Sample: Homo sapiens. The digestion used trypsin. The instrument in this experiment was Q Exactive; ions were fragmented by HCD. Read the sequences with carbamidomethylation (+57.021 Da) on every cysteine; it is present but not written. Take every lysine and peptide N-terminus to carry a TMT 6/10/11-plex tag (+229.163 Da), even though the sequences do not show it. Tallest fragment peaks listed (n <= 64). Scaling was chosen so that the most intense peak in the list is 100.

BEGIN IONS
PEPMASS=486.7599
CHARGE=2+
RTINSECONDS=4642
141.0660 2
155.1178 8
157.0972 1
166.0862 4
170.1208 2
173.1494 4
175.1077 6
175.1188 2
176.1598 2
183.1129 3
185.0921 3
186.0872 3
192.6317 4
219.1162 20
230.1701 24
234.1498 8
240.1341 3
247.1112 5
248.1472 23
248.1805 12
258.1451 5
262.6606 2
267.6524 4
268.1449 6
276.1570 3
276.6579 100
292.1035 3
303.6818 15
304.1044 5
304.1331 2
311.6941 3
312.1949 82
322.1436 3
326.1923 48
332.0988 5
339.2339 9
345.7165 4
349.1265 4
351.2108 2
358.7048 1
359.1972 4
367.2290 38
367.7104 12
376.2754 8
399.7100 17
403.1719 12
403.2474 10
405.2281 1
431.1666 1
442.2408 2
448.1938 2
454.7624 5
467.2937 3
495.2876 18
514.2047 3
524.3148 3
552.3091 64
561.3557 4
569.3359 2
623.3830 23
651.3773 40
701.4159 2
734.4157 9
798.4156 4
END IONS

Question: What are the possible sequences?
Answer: HQGVM(ox)VG, good

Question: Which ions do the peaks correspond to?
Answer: 552.3091 -> b3; 326.1923 -> b4++; 651.3773 -> b4; 367.2290 -> b1; 230.1701 -> whole tag; 623.3830 -> a4; 495.2876 -> b2; 399.7100 -> b5++; 734.4157 -> b5-CH4SO; 339.2339 -> a1; 175.1077 -> y2; 454.7624 -> prec-CH4SO++; 258.1451 -> y3-CH4SO; 798.4156 -> b5; 322.1436 -> y3; 467.2937 -> a2; 524.3148 -> a3; 304.1331 -> y3-H2O; 157.0972 -> y2-H2O

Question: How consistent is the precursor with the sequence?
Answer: Since the calculated m/z is 486.7603, the error works out to -0.9 ppm.

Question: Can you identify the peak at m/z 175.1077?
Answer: m/z 175.1077: y2, the last 2 residues (VG), charge 1+.

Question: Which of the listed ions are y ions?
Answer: y2 and y3.

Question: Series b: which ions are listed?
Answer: b1, b2, b3, b4 and b5.